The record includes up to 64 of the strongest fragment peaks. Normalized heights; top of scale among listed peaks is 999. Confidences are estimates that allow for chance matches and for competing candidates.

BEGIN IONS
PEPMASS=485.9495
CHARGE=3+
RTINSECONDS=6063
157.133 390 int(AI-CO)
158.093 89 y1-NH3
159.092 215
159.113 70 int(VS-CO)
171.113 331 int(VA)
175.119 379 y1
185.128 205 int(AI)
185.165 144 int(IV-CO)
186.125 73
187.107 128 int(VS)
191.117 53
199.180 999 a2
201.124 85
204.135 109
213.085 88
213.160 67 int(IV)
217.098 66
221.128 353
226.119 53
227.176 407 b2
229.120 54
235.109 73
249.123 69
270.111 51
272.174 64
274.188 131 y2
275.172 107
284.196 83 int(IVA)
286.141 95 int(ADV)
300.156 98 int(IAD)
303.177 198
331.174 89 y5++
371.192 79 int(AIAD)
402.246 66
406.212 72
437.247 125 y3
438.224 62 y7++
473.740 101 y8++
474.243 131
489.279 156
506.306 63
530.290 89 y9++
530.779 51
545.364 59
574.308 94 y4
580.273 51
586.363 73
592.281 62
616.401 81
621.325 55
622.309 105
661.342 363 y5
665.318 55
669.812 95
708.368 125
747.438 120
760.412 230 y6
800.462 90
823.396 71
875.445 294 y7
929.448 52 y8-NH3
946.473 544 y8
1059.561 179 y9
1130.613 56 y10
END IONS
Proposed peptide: LIVAIADVSHYVR
Estimated confidence: confident
Elemental formula: C67H110N18O18; Mass error: +1.5 ppm; Intensity explained: 64%; Bonds covered: 11 of 12; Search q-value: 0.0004; Source protein: Ribonuclease R (rnr, Q1LLK5); Taxon: Cupriavidus metallidurans

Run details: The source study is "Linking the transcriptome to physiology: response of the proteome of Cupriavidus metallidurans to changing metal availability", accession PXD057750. The biological material was derived from Cupriavidus metallidurans CH34. The sample: medium: Tris-buffered mineral salt medium with sodium gluconate. Digestion of the proteins employed trypsin. MS2 spectra: HCD, acquired on Orbitrap Exploris 480.